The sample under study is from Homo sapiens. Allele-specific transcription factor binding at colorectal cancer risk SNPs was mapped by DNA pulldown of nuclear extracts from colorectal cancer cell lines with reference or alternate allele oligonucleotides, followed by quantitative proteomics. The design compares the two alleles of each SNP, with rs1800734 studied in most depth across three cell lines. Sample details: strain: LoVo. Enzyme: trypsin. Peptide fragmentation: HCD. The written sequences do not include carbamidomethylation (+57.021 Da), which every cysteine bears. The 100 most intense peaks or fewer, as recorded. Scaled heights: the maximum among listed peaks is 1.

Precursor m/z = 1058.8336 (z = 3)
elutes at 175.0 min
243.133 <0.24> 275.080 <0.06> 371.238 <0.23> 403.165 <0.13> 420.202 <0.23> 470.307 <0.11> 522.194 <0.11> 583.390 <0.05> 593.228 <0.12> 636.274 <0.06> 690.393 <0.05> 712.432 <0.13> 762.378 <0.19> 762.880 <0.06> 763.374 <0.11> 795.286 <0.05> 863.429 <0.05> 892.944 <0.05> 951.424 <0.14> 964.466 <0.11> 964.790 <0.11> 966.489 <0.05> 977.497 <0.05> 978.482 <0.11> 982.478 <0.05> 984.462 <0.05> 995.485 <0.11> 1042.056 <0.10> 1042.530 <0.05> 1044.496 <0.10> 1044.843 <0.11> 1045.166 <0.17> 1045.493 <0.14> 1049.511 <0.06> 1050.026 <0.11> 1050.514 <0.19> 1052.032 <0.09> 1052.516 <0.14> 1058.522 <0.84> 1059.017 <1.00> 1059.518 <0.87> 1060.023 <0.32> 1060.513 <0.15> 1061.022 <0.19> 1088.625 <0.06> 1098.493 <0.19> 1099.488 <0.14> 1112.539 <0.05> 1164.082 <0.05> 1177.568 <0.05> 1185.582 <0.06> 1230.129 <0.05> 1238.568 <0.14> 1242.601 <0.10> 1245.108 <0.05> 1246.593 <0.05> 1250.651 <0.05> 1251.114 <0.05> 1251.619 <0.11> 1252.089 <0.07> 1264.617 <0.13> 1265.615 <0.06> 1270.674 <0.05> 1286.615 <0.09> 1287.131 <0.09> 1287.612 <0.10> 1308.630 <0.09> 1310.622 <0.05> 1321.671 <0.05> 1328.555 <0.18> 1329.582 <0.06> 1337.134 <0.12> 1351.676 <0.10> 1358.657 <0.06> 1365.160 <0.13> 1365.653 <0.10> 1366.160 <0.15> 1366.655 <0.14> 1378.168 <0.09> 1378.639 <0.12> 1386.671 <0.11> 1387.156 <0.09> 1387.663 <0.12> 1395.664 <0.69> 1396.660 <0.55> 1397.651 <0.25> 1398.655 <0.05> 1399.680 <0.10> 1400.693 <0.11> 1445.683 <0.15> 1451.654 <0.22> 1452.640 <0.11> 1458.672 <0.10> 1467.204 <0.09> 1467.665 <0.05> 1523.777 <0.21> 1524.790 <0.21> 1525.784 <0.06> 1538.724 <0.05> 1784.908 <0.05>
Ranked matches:
#1 (carb)-LECGGSAMEDKGLFIKPTVFSEVTDNMR [fairly high, 90%]
Formula: C135H216N36O46S3
Precursor error: -1.3 ppm
Cleavages seen: 9 of 27
Protein match: Retinaldehyde dehydrogenase 3 (ALDH1A3, P47895)
Residues whose order the peaks leave open: L1-C3, G4-S6, A7-K11, G12-I15, P17-V19, S21-V23, T24-D25, N26-R28
Ions assigned: 275.080 int. CGG, 420.202 y3, 636.274 y5, 762.378 y13++, 762.880 y13++ M+1, 951.424 y8, 977.497 y17++, 1098.493 y9, 1099.488 y9 M+1, 1112.539 b20++, 1264.617 y22++, 1365.160 y25++, 1365.653 y25++ M+1, 1366.160 y25++ M+2, 1366.655 y25++ M+3, 1378.168 b25++, 1378.639 y12-NH3, 1395.664 y12, 1396.660 y12 M+1, 1523.777 y13, 1524.790 y13 M+1, 1525.784 y13 M+2